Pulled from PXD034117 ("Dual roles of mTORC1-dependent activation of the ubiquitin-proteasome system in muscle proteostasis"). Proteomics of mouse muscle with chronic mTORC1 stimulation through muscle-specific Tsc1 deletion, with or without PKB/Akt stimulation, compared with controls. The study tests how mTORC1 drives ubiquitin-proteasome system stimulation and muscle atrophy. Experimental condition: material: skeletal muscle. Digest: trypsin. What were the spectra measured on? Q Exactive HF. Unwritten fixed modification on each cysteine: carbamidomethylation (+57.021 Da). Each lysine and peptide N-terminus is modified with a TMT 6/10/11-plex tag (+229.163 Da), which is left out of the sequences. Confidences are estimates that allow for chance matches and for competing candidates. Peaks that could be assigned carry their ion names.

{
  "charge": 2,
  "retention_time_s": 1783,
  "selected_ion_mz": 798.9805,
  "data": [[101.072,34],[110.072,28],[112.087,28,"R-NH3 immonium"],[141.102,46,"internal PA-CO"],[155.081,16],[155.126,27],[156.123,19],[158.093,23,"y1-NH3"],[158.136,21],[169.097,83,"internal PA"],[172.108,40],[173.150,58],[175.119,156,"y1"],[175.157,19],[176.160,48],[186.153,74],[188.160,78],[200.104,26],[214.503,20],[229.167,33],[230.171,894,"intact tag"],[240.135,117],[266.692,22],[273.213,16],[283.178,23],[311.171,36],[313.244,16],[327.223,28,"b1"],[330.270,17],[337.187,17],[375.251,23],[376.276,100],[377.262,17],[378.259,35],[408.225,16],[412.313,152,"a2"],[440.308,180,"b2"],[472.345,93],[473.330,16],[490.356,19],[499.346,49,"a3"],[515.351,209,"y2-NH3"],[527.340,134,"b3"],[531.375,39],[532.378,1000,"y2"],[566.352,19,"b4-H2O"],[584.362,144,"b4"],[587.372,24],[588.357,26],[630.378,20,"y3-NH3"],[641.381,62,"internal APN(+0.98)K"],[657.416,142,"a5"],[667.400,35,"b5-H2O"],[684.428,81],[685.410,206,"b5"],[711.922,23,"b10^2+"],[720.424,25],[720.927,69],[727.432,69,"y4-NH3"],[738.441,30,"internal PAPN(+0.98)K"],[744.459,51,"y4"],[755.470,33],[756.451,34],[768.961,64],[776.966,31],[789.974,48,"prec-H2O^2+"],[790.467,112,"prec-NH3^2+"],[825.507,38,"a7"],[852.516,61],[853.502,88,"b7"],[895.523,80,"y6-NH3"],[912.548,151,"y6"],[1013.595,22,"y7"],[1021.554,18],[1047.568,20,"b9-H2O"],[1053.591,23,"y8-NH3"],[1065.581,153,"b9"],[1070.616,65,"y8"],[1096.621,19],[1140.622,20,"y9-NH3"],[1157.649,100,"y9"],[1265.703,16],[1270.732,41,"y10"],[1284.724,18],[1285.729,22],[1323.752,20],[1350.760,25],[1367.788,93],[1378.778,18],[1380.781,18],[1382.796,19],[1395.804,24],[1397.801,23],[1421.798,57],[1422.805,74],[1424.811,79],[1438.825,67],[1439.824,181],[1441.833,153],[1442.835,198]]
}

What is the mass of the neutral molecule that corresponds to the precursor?
Evaluating 2 × (m/z − 1.00728) gives 1595.946 Da.

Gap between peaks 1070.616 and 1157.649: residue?
The distance between the peaks is 87.033, which fits the residue mass of serine (S), 87.032.

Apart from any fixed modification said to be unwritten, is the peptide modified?
Yes, modified as follows: deamidation on N9.

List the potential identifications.
1) PLSGTPAPN(+0.98)KR: very high

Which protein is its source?
Myozenin-1 (Myoz1, Q9JK37), residues 2 to 12.

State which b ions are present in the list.
b1, b2, b3, b4, b5, b7, b9 and b10.

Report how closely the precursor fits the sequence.
The error is +4.0 ppm relative to the theoretical m/z of 798.9773.

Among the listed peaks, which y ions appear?
y1, y2, y4, y6, y7, y8, y9 and y10.